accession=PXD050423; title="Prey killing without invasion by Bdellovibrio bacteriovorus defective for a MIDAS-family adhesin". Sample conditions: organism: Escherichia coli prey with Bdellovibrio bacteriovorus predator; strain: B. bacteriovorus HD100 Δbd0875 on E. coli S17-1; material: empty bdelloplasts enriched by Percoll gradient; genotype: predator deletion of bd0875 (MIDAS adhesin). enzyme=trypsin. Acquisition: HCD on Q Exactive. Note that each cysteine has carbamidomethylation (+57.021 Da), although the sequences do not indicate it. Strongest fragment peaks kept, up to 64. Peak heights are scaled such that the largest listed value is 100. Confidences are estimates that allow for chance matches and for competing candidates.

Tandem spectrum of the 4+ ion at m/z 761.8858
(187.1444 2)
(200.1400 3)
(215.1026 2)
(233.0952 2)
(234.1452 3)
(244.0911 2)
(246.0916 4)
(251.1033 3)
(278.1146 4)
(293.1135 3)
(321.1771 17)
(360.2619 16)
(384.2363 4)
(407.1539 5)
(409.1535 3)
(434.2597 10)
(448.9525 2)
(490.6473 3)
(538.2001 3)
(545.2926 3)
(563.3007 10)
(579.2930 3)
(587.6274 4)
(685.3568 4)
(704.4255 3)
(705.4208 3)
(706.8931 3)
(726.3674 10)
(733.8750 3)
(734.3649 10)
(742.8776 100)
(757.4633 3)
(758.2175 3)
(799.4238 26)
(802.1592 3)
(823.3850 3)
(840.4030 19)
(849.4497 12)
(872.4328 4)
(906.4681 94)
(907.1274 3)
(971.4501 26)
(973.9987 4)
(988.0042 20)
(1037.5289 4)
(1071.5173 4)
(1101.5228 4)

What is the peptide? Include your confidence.
NIRPEFDREIVDIVDYVMNYEISSK - 0.99

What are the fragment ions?
a2: 200.1400
internal VD: 215.1026
y2: 234.1452
internal MN: 246.0916
internal NY: 278.1146
internal YE: 293.1135
y3: 321.1771
b3: 384.2363
internal NYE: 407.1539
internal MNY: 409.1535
y4: 434.2597
internal MNYE: 538.2001
y5-H2O: 545.2926
y5: 563.3007
b9++: 579.2930
b11++: 685.3568
y6: 726.3674
b12-H2O++: 733.8750
b12-NH3++: 734.3649
b12++: 742.8776
b13++: 799.4238
y7-NH3: 823.3850
y7: 840.4030
b7: 872.4328
b15++: 906.4681
y8: 971.4501
b16++: 988.0042
b17++: 1037.5289